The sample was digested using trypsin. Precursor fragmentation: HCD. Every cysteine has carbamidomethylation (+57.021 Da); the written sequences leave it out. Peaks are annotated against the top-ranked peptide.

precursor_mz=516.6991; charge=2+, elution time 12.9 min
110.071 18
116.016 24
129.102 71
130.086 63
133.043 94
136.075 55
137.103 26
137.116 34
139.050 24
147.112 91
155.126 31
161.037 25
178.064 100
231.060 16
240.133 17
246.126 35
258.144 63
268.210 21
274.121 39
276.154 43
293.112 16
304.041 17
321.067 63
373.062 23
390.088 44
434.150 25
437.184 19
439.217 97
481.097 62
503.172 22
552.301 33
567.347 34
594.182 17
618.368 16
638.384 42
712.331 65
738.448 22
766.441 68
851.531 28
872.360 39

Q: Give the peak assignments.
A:
439.217 y3
133.043 a1
147.112 y1
129.102 y1-H2O
712.331 y5
321.067 b2
130.086 y1-NH3
258.144 y2-H2O
481.097 b3
136.075 Y immonium
276.154 y2
274.121 internal-CI
872.360 y6
246.126 internal-CI-CO
552.301 y4
434.150 internal-CCI
437.184 internal-CIY
594.182 b4
293.112 internal-YE

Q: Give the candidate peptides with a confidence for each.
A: CCCIYEK
P(correct): 0.99
Not ruled out: none

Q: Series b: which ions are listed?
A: b2, b3 and b4.